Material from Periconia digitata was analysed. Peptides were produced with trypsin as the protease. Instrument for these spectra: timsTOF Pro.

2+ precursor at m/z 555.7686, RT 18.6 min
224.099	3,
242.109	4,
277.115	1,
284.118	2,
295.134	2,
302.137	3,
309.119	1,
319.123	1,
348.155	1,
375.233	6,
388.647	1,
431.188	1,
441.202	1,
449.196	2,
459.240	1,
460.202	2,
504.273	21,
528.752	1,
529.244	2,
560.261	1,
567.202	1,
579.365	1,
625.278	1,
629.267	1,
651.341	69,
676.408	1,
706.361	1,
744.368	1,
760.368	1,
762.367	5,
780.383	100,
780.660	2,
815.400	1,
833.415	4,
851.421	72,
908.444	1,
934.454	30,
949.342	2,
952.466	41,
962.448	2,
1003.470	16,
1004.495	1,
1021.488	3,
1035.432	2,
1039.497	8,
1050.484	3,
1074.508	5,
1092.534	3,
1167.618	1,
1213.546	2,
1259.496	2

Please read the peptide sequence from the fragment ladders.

The precursor sits at m/z 555.7686 with charge 2+, so the neutral mass is 1109.523 Da.

From a start of water plus a proton (19.018), the y ions read from the C-terminal end:
y? 375.233: +356.215 = a gap that this step does not resolve
y? 504.273: +129.040 = E
y? 651.341: +147.068 = F
y? 780.383: +129.042 = E
y? 851.421: +71.038 = A
y? 952.466: +101.045 = T
y? 1039.497: +87.031 = S
End of the y ladder to MH+: 71.03 = A

What the steps support is ASTAEFE<gap 356.215>; they leave the rest open.

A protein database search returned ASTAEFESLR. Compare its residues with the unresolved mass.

- SLR: calculated 356.217, observed 356.215
Whole peptide: calculated 1109.535 Da, measured 1109.523.

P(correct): 99%
Ions assigned:
242.109	b3-H2O
277.115	int. EF
348.155	int. AEF
375.233	y3
449.196	int. TAEF
460.202	b5
504.273	y4
651.341	y5
762.367	y6-H2O
780.383	y6
833.415	y7-H2O
851.421	y7
934.454	y8-H2O
952.466	y8
1021.488	y9-H2O
1039.497	y9